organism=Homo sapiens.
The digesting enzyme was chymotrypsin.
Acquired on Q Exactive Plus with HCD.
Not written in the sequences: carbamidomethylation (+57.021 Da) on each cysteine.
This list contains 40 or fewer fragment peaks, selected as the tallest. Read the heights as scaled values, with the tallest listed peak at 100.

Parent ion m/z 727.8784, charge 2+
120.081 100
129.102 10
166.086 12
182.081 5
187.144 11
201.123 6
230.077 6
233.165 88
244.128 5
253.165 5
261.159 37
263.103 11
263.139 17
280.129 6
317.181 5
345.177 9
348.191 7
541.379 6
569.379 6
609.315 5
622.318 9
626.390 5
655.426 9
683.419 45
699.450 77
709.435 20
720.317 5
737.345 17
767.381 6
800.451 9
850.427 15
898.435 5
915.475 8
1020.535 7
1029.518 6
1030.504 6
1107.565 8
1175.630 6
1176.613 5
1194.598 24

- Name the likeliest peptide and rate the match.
  FLSSGLIDKVDNF
Posterior probability: 99%

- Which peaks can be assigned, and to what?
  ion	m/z
y1	166.086
y2	280.129
y5	622.318
y6	737.345
y7	850.427
y9	1020.535
y10	1107.565
y11	1194.598
b2	261.159
b3	348.191
b11	1175.630
y2-NH3	263.103
y6-NH3	720.317
a2	233.165
internal-LS	201.123
internal-DN	230.077
internal-DK	244.128
internal-LSSG	345.177
imm(F)	120.081